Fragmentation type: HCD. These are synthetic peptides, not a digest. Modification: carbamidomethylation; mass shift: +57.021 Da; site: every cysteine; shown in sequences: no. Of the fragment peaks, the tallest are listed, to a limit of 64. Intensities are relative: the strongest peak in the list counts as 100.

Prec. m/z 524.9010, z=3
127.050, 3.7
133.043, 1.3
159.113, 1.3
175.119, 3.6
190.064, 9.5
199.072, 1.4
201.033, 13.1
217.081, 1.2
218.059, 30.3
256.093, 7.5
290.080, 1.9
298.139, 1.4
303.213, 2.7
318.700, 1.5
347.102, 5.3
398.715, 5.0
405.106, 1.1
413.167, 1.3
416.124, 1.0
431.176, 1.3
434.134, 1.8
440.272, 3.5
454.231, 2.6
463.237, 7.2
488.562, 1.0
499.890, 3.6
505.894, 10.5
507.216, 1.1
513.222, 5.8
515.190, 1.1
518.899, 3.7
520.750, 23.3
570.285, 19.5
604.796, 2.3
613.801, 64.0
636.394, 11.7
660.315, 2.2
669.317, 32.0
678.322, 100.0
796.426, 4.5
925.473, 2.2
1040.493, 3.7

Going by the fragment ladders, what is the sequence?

The precursor is at m/z 524.9010, its charge is 3+, and its neutral mass is 1571.681 Da.

y-ion ladder, read starting at the C-terminus, from H2O plus a proton (19.018):
y1 175.119: +156.101 = R
y2 303.213: +128.094 = K
y3 440.272: +137.059 = H
y5 636.394: +196.122 = possibly P + V (order not shown)
y6 796.426: +160.032 = C(+57.02)
y7 925.473: +129.047 = E
y8 1040.493: +115.020 = D
Subtracting the last y ion from MH+: 532.20 = an open gap

The b series goes from the N-terminus, and its starting value is a proton (1.007):
b2 218.059: +217.052 = possibly C(+57.02) + G (order not shown)
b3 347.102: +129.043 = E
b4 434.134: +87.032 = S

The complement of y 1040.493 lies 99.07 from b 434.134: V

Together the steps give <217.052>ESVDEC<196.122>HKR, with each open stretch written as its mass.

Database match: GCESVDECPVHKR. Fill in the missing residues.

Gap 217.052 -> GC(cam) (217.052)
Gap 196.122 -> PV (196.121)
Its calculated mass is 1571.682 Da, and the precursor gives 1571.681.

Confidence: 99%
Assigned peaks:
678.32  y11^2+
613.80  y10^2+
669.32  y11-H2O^2+
218.06  b2
520.75  y8^2+
570.29  y9^2+
636.39  y5
505.89  y12^3+
190.06  a2
463.24  y7^2+
347.10  b3
398.72  y6^2+
796.43  y6
518.90  p-H2O^3+
1040.49  y8
175.12  y1
440.27  y3
303.21  y2
454.23  y7-H2O^2+
604.80  y10-H2O^2+
925.47  y7
290.08  int CE
434.13  b4
318.70  y5^2+
199.07  int ES-H2O
431.18  int ESVD
133.04  Imm-C(cam)
217.08  int ES
405.11  int DEC
515.19  b5-H2O
416.12  b4-H2O